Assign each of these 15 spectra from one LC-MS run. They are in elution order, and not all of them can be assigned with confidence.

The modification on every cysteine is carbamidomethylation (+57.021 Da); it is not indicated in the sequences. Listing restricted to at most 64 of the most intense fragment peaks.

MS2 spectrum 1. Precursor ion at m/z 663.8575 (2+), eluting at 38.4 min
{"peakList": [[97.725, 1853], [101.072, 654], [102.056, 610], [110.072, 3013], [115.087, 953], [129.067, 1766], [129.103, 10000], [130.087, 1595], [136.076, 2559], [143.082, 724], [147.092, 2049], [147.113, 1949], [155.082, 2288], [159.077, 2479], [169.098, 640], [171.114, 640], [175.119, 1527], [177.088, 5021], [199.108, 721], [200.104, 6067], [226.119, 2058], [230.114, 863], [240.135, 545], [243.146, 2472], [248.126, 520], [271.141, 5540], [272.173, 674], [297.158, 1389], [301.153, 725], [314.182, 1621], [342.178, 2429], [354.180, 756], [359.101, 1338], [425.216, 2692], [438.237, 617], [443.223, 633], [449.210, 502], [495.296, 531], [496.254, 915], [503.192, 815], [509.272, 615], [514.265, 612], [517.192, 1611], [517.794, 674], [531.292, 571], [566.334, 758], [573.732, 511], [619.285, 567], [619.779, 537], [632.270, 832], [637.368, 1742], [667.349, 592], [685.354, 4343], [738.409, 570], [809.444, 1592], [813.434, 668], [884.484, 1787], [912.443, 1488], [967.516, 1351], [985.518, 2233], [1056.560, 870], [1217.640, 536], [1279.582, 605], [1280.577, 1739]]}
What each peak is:
101.072 a2
115.087 internal-AA-CO
129.067 b2
143.082 internal-AA
159.077 y2-H2O
171.114 internal-PT-CO
177.088 y2
199.108 internal-PT
200.104 b3
230.114 y3-H2O
243.146 a4
248.126 y3
271.141 b4
301.153 y4-H2O
314.182 a5
342.178 b5
425.216 b6-H2O
438.237 internal-PPTAA
443.223 b6
496.254 b7-H2O
509.272 internal-PPTAAA
514.265 b7
531.292 b13-H2O(2+)
667.349 y8-H2O
685.354 y8
884.484 y10
967.516 y11-H2O
985.518 y11
1056.560 y12
Candidates, best first:
- AGAAATAKPPTAAASA (confidence 99%)
Precursor neutral mass: 1325.700 Da
Termini: one end was not made by the enzyme
Order taken from the database: A1-G2, P9-A13, S15-A16

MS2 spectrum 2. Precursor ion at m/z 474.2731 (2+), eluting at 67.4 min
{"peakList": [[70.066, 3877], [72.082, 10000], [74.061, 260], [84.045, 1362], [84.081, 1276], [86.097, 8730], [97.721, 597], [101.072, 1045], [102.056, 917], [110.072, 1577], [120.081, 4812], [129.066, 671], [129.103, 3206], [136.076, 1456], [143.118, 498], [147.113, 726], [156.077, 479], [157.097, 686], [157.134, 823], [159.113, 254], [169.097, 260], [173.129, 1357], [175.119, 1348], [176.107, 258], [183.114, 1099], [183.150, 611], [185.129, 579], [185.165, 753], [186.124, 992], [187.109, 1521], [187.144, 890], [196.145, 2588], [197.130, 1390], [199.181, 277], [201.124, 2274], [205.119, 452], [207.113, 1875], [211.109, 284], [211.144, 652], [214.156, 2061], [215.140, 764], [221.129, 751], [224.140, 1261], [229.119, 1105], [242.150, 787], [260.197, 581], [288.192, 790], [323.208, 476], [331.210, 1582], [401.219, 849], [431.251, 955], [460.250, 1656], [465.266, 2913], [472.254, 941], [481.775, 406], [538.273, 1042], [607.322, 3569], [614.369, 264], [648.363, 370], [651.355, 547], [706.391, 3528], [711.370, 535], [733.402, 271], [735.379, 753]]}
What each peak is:
72.082 imm V
84.045 imm E-H2O
86.097 imm L/I
101.072 a1
102.056 imm E
120.081 imm F
129.103 internal-GV-CO
157.097 internal-GV
175.119 y1
214.156 a2
224.140 b2-H2O
242.150 b2
323.208 b3-H2O
331.210 y3
460.250 y4
465.266 precursor-H2O(2+)
607.322 y5
706.391 y6
Candidates, best first:
- QIVFEGVR (confidence 99%)
Precursor neutral mass: 946.532 Da
Termini: one end was not made by the enzyme
Order taken from the database: Q1-I2, G6-V7

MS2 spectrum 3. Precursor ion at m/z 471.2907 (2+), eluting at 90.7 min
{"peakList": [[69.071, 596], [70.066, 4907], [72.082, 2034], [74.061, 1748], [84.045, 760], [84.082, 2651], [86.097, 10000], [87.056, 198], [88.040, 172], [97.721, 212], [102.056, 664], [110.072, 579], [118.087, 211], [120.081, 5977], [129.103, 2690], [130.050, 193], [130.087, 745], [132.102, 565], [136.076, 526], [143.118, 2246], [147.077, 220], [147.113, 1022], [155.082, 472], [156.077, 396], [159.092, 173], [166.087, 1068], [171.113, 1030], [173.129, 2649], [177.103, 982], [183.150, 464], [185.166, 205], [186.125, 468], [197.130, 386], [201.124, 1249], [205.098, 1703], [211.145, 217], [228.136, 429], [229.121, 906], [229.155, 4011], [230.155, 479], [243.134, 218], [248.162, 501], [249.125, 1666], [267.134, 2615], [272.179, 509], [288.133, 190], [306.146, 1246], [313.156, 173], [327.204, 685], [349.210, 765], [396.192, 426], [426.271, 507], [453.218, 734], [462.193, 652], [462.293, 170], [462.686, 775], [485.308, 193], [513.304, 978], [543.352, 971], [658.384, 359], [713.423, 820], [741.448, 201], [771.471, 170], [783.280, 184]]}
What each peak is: none made
Candidates, best first: no confident match
Precursor neutral mass: 940.567 Da

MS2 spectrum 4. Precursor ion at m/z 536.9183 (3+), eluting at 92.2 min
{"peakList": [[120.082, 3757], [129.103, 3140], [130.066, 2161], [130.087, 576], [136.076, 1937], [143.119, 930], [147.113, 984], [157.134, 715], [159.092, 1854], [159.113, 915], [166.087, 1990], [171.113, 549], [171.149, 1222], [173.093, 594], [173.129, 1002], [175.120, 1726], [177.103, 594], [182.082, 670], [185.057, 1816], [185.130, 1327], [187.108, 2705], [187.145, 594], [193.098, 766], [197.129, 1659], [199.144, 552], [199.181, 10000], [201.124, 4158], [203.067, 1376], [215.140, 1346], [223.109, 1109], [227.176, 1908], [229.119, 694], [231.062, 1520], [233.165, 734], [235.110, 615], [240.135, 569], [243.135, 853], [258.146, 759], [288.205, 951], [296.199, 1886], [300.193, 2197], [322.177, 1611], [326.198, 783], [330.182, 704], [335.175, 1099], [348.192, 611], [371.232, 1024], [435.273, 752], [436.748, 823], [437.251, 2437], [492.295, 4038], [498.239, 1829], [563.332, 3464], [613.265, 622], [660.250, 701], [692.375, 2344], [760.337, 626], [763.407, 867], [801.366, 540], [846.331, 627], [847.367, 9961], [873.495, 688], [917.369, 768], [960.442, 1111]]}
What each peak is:
120.082 imm F
159.092 imm W
175.120 y1
203.067 a2
231.062 b2
288.205 y2
435.273 y3
492.295 y4
563.332 y5
660.250 b6
692.375 y6
763.407 y7
846.331 b7
917.369 b8
Candidates, best first:
- DDGDKEWAEAGFIR (confidence 99%)
Precursor neutral mass: 1607.733 Da
Termini: one end was not made by the enzyme
Order taken from the database: G3-E6

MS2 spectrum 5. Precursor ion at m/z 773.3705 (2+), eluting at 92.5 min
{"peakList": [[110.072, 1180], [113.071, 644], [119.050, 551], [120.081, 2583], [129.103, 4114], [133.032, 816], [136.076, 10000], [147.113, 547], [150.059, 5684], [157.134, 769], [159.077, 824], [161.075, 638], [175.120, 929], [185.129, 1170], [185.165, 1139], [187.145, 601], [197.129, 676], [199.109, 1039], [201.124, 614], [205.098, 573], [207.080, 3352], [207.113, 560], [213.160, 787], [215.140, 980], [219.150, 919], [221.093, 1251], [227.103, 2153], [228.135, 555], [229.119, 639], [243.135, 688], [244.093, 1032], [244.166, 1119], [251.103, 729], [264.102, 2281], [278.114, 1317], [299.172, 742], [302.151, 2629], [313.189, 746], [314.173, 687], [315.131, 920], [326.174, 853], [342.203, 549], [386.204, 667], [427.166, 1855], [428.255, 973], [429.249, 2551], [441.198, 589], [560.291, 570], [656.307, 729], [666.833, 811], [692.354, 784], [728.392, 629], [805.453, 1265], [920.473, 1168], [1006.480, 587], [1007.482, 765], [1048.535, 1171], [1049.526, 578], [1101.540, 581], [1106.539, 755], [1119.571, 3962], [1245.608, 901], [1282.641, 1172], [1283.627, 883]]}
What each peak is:
136.076 imm Y
150.059 y1
187.145 internal-TI-CO
197.129 internal-TI-H2O
201.124 internal-ID-CO
207.080 y2
215.140 internal-TI
221.093 internal-YG
229.119 internal-ID
244.093 internal-DQ
264.102 y3
278.114 internal-YGG
315.131 internal-DQA
427.166 y4
428.255 b4
560.291 b10(2+)
692.354 b6
805.453 b7
920.473 b8
1048.535 b9
1119.571 b10
1282.641 b11
Candidates, best first:
- KLGEYTIDQAYGGM (confidence 99%)
Precursor neutral mass: 1544.726 Da
Termini: one end was not made by the enzyme
Order taken from the database: K1-E4, Y5-T6

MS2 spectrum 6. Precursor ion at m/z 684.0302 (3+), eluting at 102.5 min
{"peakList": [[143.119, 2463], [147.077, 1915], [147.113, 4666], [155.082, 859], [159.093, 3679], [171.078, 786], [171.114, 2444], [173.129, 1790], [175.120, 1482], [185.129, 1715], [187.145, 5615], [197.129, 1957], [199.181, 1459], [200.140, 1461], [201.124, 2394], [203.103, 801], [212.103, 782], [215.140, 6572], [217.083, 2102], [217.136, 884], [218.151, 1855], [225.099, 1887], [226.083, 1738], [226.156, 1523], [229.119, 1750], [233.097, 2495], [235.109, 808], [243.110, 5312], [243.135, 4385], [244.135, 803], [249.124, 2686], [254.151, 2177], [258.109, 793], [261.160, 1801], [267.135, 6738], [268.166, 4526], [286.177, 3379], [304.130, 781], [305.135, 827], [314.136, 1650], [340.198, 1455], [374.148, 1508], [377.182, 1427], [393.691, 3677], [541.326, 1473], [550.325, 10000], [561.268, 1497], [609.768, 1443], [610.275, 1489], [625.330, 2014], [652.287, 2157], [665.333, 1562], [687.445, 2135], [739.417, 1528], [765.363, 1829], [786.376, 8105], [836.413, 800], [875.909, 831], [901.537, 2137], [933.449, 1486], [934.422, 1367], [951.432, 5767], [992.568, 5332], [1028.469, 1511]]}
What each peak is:
147.113 y1
159.093 imm W
200.140 y2-H2O
201.124 y2-NH3
218.151 y2
314.136 internal-DPT
550.325 y10(2+)
652.287 b6
687.445 y6
765.363 b7
836.413 b8
901.537 y8
951.432 b9
Candidates, best first:
- WGGHDVLADPTDVKDLLAK (confidence 90%)
Precursor neutral mass: 2049.069 Da
Termini: one end was not made by the enzyme
Order taken from the database: W1-V6, P10-T11, D12-V13, K14-L17

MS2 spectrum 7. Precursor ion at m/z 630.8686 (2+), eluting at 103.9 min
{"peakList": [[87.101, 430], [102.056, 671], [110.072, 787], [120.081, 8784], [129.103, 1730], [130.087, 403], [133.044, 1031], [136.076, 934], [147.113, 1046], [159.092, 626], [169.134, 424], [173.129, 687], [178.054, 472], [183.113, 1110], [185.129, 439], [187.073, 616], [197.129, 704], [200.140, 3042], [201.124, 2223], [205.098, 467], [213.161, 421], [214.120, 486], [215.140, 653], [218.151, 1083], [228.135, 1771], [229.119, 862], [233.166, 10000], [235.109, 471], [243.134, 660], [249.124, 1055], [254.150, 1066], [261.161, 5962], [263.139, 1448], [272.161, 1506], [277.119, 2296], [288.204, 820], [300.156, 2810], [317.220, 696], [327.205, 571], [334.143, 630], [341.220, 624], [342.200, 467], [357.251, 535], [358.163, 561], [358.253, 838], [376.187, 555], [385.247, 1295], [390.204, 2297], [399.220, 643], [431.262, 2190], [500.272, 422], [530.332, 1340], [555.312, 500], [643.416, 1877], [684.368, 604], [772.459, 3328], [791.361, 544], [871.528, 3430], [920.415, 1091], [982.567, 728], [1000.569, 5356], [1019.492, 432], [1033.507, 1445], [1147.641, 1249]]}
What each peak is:
102.056 imm E
120.081 imm F
129.103 y1-H2O
130.087 y1-NH3
147.113 y1
200.140 y2-H2O
201.124 y2-NH3
213.161 internal-LV
214.120 internal-VN
215.140 internal-EL-CO
218.151 y2
229.119 internal-EV
233.166 a2
243.134 internal-EL
249.124 internal-FE-CO
261.161 b2
277.119 internal-FE
317.220 y3
327.205 internal-LVN
358.163 internal-EVE
376.187 internal-FEV
390.204 b3
431.262 y4
530.332 y5
643.416 y6
772.459 y7
871.528 y8
982.567 y9-H2O
1000.569 y9
1147.641 y10
Candidates, best first:
- IFEVELVNVAK (confidence 99%)
Precursor neutral mass: 1259.723 Da
Termini: one end was not made by the enzyme
Order taken from the database: none

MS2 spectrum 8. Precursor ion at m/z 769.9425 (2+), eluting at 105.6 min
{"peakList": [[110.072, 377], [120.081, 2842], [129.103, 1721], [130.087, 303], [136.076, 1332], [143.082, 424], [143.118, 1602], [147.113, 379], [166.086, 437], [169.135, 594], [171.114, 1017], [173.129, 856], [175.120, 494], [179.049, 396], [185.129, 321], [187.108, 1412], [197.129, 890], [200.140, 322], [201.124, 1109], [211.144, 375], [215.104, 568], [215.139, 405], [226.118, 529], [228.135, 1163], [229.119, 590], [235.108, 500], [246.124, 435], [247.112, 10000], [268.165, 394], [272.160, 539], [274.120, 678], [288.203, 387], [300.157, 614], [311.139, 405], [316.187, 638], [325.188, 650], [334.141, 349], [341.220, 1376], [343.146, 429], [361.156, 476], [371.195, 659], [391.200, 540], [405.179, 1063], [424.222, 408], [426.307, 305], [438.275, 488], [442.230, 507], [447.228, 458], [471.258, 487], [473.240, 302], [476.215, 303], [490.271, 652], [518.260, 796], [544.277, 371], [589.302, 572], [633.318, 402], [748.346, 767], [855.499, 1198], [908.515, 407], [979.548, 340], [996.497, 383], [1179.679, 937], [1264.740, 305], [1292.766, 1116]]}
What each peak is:
173.129 a2
201.124 b2
228.135 internal-VAG
247.112 y2
268.165 internal-PVA
272.160 b3
325.188 internal-NIP
341.220 internal-VAGI
438.275 internal-PVAGI
471.258 internal-IKDN
855.499 b8
1179.679 b12
1292.766 b13
Candidates, best first:
- TVAIKDNIPVAGIPM (confidence 45%)
- other (confidence 55%)
Precursor neutral mass: 1537.870 Da

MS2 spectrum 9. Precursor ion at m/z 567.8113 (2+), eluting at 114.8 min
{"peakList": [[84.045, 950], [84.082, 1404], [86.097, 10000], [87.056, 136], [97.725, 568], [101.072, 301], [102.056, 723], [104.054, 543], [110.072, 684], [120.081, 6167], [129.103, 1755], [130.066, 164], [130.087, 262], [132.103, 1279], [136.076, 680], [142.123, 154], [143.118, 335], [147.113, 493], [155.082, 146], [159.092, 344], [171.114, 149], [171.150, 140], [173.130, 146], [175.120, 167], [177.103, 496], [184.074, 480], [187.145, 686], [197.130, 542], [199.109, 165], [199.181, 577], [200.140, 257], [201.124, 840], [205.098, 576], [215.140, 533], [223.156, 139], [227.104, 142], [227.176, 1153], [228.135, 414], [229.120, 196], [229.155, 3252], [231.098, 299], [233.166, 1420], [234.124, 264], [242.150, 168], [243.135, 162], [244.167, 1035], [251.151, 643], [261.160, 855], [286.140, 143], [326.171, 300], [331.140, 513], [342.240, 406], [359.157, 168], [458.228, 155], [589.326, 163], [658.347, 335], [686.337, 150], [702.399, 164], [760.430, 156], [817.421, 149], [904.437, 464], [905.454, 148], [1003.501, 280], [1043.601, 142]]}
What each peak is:
84.082 imm K-NH3
86.097 imm L/I
120.081 imm F
132.103 y1
143.118 internal-GI-CO
171.114 internal-GI
177.103 a2
201.124 internal-ID-CO
205.098 b2
229.120 internal-ID
286.140 internal-GID
359.157 internal-KDD
589.326 y5
702.399 y6
817.421 y7
904.437 b8
1003.501 b9
Candidates, best first:
- FGIDLKDDVI (confidence 75%)
- other (confidence 25%)
Precursor neutral mass: 1133.608 Da

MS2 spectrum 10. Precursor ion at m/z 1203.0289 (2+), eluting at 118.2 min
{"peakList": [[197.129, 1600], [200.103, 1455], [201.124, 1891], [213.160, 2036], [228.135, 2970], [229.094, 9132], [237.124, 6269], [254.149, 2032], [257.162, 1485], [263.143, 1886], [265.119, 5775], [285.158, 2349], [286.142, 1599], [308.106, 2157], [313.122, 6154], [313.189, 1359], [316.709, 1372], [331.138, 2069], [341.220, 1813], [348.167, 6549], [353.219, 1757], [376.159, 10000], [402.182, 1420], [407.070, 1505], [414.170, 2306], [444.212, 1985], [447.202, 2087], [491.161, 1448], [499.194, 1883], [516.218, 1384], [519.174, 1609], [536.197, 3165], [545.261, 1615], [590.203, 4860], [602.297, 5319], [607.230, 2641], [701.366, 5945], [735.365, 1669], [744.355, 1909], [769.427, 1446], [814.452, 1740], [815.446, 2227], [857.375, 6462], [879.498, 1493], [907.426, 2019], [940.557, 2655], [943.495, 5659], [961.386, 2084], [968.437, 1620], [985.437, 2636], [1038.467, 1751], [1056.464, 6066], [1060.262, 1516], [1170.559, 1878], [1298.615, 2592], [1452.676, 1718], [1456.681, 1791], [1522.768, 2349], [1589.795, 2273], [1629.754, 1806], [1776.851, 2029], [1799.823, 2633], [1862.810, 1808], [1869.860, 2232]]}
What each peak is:
229.094 b3
313.122 y2
313.189 internal-LAQ
348.167 a4
376.159 b4
414.170 y3
444.212 internal-SDLQ
519.174 b5-NH3
536.197 b5
590.203 b6-NH3
607.230 b6
857.375 y7
961.386 b10-H2O
985.437 y8
1038.467 y9-H2O
1056.464 y9
1298.615 y11
1862.810 b18
1869.860 y17
Candidates, best first:
- GGNFCAGSDLQELAQKDAETYM (confidence 99%)
Precursor neutral mass: 2404.043 Da
Termini: one end was not made by the enzyme
Order taken from the database: G1-N3, G7-Q11, E12-L13, K16-A18, Y21-M22

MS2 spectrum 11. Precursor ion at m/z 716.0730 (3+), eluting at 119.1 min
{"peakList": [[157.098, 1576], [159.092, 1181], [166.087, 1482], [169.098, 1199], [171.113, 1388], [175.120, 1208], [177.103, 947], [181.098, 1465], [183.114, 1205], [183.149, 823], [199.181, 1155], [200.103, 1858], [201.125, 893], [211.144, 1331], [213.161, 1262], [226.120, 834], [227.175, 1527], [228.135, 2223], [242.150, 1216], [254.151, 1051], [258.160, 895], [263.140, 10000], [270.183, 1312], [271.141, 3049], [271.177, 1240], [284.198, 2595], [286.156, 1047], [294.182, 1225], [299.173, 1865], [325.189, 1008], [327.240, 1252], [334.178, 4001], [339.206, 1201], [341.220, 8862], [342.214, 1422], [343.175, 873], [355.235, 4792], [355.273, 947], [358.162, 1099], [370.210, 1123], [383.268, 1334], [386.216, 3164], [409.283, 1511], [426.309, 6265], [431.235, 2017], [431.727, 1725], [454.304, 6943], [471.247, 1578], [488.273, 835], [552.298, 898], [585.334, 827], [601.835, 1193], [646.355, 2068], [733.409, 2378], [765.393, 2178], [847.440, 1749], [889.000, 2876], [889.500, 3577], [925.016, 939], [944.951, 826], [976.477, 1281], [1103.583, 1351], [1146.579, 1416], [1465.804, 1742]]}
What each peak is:
157.098 b2
175.120 y1
228.135 b3
271.177 a4
299.173 b4
342.214 a5
370.210 b5
386.216 y4
733.409 y13(2+)
889.000 y16(2+)
889.500 y16(2+) iso1
1465.804 y13
Candidates, best first:
- VGAAAPTLPEELLEQLKPGGR (confidence 85%)
- other (confidence 15%)
Precursor neutral mass: 2145.197 Da
Termini: one end was not made by the enzyme
Order taken from the database: V1-G2, P6-L8, P9-K17, P18-G20

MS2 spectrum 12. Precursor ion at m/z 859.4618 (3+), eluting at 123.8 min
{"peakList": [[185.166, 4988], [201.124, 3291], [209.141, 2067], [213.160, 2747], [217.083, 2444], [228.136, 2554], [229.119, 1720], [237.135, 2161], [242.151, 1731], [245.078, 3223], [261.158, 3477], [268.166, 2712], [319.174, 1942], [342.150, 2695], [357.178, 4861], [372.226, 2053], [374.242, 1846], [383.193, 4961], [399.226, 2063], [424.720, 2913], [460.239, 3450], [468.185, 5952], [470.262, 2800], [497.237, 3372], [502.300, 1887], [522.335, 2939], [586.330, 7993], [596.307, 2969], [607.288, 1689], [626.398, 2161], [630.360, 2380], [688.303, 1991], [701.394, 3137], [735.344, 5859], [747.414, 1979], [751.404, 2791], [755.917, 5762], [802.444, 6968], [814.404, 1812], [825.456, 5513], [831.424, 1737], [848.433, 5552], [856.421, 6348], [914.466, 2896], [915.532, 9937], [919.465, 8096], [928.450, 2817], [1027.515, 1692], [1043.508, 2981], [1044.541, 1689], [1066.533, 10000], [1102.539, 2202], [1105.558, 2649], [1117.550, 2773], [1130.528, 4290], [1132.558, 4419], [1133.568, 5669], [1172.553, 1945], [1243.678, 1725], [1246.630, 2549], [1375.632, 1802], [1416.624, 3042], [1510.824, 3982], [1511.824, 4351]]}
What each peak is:
261.158 y2
268.166 internal-PGL
374.242 y3
383.193 internal-PGLD
424.720 b9(2+)
460.239 b10(2+)
468.185 b5
497.237 internal-PGLDN
502.300 y4
596.307 internal-PGLDNV
630.360 y5
701.394 y6
735.344 b8
747.414 y14-NH3(2+)
755.917 y14(2+)
802.444 y7
831.424 b17(2+)
848.433 b9
915.532 y8
919.465 b10
1066.533 b11
1243.678 y11
1510.824 y14
1511.824 y14 iso1
Candidates, best first:
- SDHGAPGLIAFPGLDNVLTAQQLNK (confidence 99%)
Precursor neutral mass: 2575.364 Da
Termini: one end was not made by the enzyme
Order taken from the database: S1-A5, P6-L8, P12-L14, D15-V17, N24-K25

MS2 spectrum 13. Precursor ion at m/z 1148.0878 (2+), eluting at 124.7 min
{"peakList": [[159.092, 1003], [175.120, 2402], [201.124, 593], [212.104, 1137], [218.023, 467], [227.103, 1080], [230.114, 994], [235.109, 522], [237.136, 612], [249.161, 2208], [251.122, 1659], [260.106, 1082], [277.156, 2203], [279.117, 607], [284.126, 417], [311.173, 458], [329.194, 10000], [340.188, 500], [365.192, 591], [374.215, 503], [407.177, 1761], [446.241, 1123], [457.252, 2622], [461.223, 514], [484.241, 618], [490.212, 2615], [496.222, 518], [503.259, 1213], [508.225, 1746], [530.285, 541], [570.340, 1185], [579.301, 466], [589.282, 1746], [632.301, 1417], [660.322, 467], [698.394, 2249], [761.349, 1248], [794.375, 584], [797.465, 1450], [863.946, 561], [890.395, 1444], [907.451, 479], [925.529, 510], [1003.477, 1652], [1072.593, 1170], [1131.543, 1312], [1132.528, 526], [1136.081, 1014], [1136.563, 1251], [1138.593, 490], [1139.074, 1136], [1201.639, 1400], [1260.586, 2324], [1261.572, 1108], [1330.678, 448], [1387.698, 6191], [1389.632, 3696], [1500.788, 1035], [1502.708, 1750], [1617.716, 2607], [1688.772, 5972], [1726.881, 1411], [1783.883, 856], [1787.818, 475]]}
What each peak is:
175.120 y1
227.103 internal-PE
235.109 internal-FS
249.161 a2
277.156 b2
284.126 internal-GPE
329.194 y3
340.188 internal-PEI
457.252 y4
503.259 internal-FQVQ
570.340 y5
698.394 y6
794.375 b7
797.465 y7
863.946 y15(2+)
907.451 b8
925.529 y8
1072.593 y9
1139.074 precursor-NH3(2+)
1201.639 y10
1330.678 y11
1387.698 y12
1500.788 y13
1726.881 y15
1783.883 y16
Candidates, best first:
- LYFSGPEIGEEFQVQLQPGR selected as M+1 (confidence 99%)
Precursor neutral mass: 2294.161 Da (M+1 peak)
Order taken from the database: L1-Y2, F3-S4, P6-E7, P18-G19

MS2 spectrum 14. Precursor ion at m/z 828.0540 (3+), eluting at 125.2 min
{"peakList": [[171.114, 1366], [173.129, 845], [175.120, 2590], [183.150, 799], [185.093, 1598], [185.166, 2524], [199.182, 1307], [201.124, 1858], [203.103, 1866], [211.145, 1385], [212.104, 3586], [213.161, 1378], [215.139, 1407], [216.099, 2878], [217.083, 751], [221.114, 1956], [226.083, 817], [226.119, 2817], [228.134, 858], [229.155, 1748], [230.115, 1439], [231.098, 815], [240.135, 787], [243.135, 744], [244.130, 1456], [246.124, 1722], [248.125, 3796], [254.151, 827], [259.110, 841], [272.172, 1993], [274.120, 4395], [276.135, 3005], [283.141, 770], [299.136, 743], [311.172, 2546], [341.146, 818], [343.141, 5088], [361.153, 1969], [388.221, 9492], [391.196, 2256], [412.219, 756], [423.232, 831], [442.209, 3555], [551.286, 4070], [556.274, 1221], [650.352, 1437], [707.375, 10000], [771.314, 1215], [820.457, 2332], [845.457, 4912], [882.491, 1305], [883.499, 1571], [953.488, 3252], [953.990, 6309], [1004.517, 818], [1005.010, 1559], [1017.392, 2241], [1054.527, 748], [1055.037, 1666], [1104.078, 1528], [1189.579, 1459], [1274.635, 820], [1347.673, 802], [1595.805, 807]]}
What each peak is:
246.124 a2
274.120 b2
341.146 internal-PQD
343.141 b3-H2O
361.153 b3
388.221 y4
412.219 internal-SVPQ
442.209 b4-H2O
551.286 y5
650.352 y6
707.375 y7
820.457 y8
Candidates, best first:
- SWSVPQDEATEMDWIGVYPSGK (confidence 90%)
Precursor neutral mass: 2481.140 Da
Termini: one end was not made by the enzyme
Order taken from the database: S1-W2, V4-W14, P19-K22

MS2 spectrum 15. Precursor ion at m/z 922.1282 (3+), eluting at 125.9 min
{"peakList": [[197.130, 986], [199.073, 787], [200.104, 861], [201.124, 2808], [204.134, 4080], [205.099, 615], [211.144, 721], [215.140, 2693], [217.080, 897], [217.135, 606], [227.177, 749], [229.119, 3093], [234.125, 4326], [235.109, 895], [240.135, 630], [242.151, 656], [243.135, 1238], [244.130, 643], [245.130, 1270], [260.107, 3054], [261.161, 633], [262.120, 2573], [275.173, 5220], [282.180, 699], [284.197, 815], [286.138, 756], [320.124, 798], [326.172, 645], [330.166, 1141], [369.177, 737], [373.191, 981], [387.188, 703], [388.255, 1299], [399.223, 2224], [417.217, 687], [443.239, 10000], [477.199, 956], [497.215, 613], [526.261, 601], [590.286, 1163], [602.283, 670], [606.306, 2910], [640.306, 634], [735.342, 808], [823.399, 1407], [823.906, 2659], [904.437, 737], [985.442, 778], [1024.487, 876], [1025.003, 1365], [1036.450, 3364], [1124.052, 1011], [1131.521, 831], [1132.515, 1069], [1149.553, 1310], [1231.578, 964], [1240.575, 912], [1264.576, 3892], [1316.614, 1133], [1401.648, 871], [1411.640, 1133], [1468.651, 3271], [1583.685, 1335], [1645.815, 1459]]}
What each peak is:
204.134 y2
242.151 internal-IAG
275.173 y3
284.197 b3
286.138 internal-GLD
330.166 internal-LDT
387.188 internal-GLDT
388.255 y4
399.223 b4
497.215 internal-PFHD
823.399 y15(2+)
823.906 y15(2+) iso1
1024.487 y19(2+)
1131.521 b21(2+)
1231.578 y23-NH3(2+)
1316.614 y25-NH3(2+)
1401.648 y13
1645.815 y15
Candidates, best first:
- IGLDTNTGTLMPFHDADSDM(ox)LLIAGK selected as M+2 (confidence 80%)
- IGLDTN(deam)TGTLMPFHDADSDM(ox)LLIAGK selected as M+1 (confidence 5%)
- other (confidence 15%)
A deamidated peptide is hard to tell from a heavier isotope of the unmodified one.
Precursor neutral mass: 2763.363 Da (M+2 peak)

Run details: Source species: Nematostella vectensis. The study asks how abiotic stress affects venom (toxin) production in the sea anemone Nematostella vectensis from populations along a latitudinal cline. For proteomics, female polyps from a Massachusetts and a North Carolina population were exposed to a combined stress (heat, salinity, UV) or kept at control conditions, and their proteomes were compared by label-free quantification, with control and stress samples run in pairs and technical triplicates. Experimental condition: material: whole polyps (3 females pooled); strain: North Carolina population; treatment: control (20 °C, normal conditions). The protease here was trypsin. Recorded with HCD fragmentation (instrument: Q Exactive).